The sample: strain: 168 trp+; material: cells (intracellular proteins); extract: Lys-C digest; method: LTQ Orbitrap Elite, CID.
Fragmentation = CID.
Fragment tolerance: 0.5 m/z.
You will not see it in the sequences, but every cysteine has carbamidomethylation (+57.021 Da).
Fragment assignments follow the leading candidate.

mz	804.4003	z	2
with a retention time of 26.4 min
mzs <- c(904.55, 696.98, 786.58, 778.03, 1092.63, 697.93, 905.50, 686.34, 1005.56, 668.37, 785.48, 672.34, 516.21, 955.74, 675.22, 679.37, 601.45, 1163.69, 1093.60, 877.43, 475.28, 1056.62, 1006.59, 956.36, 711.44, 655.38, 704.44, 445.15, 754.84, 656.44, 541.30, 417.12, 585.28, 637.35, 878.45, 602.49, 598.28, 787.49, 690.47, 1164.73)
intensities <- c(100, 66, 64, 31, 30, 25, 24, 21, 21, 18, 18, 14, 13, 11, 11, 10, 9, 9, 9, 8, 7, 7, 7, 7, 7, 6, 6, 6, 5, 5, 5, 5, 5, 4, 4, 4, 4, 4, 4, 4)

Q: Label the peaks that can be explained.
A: 904.55 (y(8)), 1092.63 (y(10)), 905.50 (y(8) isotope), 686.34 (b(7)-H2O), 1005.56 (y(9)), 516.21 (b(5)), 679.37 (y(6)), 1163.69 (y(11)), 1093.60 (y(10) isotope), 475.28 (y(4)), 1006.59 (y(9) isotope), 711.44 (y(13)++), 704.44 (b(7)), 445.15 (b(4)), 754.84 (y(14)++), 417.12 (a(4)), 585.28 (b(6)-H2O), 1164.73 (y(11) isotope)

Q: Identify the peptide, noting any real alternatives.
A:
* VSEEASTPQGFNTLK | 99%

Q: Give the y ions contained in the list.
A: y4, y6, y8, y9, y10, y11, y13 and y14.

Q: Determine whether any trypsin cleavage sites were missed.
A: No, none.

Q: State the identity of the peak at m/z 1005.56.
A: The peak at m/z 1005.56 is y(9): the last 9 residues (TPQGFNTLK), charge 1+.